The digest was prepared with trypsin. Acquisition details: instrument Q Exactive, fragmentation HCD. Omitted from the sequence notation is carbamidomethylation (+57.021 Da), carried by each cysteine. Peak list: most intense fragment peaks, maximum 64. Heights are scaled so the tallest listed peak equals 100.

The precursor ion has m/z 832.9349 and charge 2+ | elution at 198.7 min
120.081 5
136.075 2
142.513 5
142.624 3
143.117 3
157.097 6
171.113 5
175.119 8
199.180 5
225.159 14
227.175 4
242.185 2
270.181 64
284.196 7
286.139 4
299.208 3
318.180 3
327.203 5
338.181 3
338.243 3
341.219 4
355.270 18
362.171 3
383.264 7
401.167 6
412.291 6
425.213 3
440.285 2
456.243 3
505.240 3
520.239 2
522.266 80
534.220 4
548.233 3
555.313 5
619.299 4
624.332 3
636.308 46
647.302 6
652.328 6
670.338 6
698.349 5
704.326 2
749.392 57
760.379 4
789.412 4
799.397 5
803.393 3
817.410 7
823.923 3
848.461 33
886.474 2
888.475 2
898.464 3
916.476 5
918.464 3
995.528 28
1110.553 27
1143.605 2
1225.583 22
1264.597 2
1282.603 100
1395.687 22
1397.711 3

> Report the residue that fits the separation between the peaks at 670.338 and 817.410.
A difference of 147.072 is observed; it matches phenylalanine (F), residue mass 147.068.

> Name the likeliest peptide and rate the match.
VGLLGDDFVLNPSYR
ID confidence: secure, 99%

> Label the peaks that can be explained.
immonium F (120.081) | immonium Y (136.075) | int(GL-CO) (143.117) | b(2) (157.097) | int(GL) (171.113) | y(1) (175.119) | int(LL-CO) (199.180) | int(LL) (227.175) | a(3) (242.185) | b(3) (270.181) | int(GLL) (284.196) | int(LGD) (286.139) | int(VLN) (327.203) | y(2) (338.181) | int(GLLG) (341.219) | a(4) (355.270) | int(DFV) (362.171) | b(4) (383.264) | int(LGDD) (401.167) | a(5) (412.291) | y(3) (425.213) | b(5) (440.285) | y(4)-NH3 (505.240) | y(4) (522.266) | b(6) (555.313) | y(5) (636.308) | b(7)-H2O (652.328) | b(7) (670.338) | y(12)++ (698.349) | y(6) (749.392) | a(8) (789.412) | b(8)-H2O (799.397) | b(8) (817.410) | prec-H2O++ (823.923) | y(7) (848.461) | a(9) (888.475) | b(9)-H2O (898.464) | b(9) (916.476) | y(8) (995.528) | y(9) (1110.553) | b(11) (1143.605) | y(10) (1225.583) | y(11)-H2O (1264.597) | y(11) (1282.603) | y(12) (1395.687)

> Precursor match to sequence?
The calculated m/z comes out at 832.9358, for an error of -1.0 ppm.

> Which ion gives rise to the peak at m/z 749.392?
The ion y(6) accounts for m/z 749.392: the last 6 residues (LNPSYR), charge 1+.

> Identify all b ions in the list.
b2, b3, b4, b5, b6, b7, b8, b9 and b11.